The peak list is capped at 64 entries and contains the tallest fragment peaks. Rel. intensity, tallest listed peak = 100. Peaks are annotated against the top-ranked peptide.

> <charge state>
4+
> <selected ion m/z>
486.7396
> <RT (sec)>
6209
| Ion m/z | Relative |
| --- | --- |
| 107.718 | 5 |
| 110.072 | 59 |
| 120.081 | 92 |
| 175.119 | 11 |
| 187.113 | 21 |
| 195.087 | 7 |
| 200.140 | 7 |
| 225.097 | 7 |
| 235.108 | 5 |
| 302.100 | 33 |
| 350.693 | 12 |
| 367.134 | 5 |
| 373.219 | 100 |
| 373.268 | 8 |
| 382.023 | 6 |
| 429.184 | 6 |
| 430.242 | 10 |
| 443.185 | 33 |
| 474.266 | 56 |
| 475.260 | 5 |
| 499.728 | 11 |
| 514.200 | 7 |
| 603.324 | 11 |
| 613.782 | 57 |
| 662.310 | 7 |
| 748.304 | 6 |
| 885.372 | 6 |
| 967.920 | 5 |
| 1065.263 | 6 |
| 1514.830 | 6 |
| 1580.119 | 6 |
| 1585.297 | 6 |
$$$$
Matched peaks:
175.12  y1
373.22  y3
187.11  y3++
474.27  y4
195.09  b2
367.13  b4
514.20  b5
748.30  b7
443.19  b8++
499.73  b9++
613.78  b11++
662.31  b12++
603.32  y5-H2O
350.69  y6-H2O++
225.10  internal SH
235.11  internal FS
110.07  H immonium
120.08  F immonium
ID: HGGDFFSHILDPFTPTR
Confidence: almost certain
Not ruled out: -
Mods: none; Matched intensity: 82%; Backbone bonds with an ion: 11 of 16; Source protein: 23.5 kDa heat shock protein, mitochondrial (HSP23.5, Q9FGM9); Location: 62-78; Organism: Arabidopsis thaliana; Neutral mass: 1942.929 Da

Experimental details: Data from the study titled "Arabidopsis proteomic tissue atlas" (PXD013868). Species: Arabidopsis thaliana. Recorded for this sample: strain: Columbia-0; genotype: wild type. Enzyme: trypsin. Precursors were fragmented using HCD; instrument: Q Exactive HF.